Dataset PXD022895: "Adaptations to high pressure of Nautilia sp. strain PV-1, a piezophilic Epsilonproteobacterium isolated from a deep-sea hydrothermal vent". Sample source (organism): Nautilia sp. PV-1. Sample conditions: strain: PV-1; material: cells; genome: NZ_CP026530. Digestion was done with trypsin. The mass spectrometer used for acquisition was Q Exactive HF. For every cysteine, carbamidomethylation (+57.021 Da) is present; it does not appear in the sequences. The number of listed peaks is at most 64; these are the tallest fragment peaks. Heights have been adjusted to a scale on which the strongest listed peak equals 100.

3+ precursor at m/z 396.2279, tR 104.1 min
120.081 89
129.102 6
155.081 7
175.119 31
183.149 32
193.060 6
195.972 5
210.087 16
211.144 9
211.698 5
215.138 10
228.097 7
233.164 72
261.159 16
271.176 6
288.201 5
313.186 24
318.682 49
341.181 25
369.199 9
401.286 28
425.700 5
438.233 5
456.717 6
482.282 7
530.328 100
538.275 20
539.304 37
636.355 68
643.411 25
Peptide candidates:
  (ac)-QGIPIPGIGHR (90%)
Chemical formula: C53H87N17O14
Calculated mass: 1185.6618 Da
Precursor error: +0.0 ppm
Matched intensity: 38%
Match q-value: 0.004
Residues whose order the peaks leave open: Q1-G2, G9-H10
Ions assigned: 175.119 (y1), 210.087 (b2-H2O), 228.097 (b2), 313.186 (a3), 318.682 (y6(2+)), 341.181 (b3), 369.199 (y3), 438.233 (b4), 482.282 (y4), 539.304 (y5), 636.355 (y6)